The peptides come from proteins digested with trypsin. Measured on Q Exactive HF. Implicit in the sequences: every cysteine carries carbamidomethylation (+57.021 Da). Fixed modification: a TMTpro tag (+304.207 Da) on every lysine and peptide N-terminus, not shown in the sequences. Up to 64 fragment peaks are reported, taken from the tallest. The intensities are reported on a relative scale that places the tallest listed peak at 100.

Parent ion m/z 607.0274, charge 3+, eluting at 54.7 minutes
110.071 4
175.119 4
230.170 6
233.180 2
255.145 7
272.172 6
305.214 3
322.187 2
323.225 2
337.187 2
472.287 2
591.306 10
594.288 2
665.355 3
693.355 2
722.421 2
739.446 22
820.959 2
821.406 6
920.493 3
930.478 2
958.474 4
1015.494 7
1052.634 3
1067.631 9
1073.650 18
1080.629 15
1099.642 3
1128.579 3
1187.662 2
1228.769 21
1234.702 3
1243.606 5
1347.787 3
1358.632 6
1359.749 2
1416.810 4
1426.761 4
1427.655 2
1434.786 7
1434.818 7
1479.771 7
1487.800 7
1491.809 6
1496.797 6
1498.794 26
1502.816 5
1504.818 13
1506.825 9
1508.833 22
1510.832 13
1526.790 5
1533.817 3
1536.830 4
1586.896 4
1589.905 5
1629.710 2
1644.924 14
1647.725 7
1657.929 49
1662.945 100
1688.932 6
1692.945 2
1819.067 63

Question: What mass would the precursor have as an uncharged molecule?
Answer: (m/z − 1.00728) × 3 = 1818.060 Da.

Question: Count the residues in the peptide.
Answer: Length: 12 residues.

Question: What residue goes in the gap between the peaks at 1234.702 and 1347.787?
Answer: The distance between the peaks is 113.085, which fits the residue mass of leucine or isoleucine (L/I), 113.084.

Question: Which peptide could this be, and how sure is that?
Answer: GNDGKPGLSLPR (0.99)

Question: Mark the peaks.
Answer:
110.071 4 none
175.119 4 y1
230.170 6 none
233.180 2 none
255.145 7 y2-NH3
272.172 6 y2
305.214 3 whole tag
322.187 2 none
323.225 2 none
337.187 2 none
472.287 2 y4
591.306 10 b3
594.288 2 none
665.355 3 none
693.355 2 none
722.421 2 y7-NH3
739.446 22 y7
820.959 2 none
821.406 6 none
920.493 3 none
930.478 2 none
958.474 4 none
1015.494 7 none
1052.634 3 a5
1067.631 9 none
1073.650 18 none
1080.629 15 b5
1099.642 3 none
1128.579 3 none
1187.662 2 none
1228.769 21 y9
1234.702 3 b7
1243.606 5 none
1347.787 3 b8
1358.632 6 none
1359.749 2 none
1416.810 4 b9-H2O
1426.761 4 none
1427.655 2 none
1434.786 7 none
1434.818 7 b9
1479.771 7 none
1487.800 7 none
1491.809 6 none
1496.797 6 none
1498.794 26 none
1502.816 5 none
1504.818 13 none
1506.825 9 none
1508.833 22 none
1510.832 13 none
1526.790 5 none
1533.817 3 none
1536.830 4 none
1586.896 4 none
1589.905 5 none
1629.710 2 none
1644.924 14 none
1647.725 7 none
1657.929 49 none
1662.945 100 none
1688.932 6 none
1692.945 2 none
1819.067 63 prec

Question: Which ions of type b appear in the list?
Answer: b3, b5, b7, b8 and b9.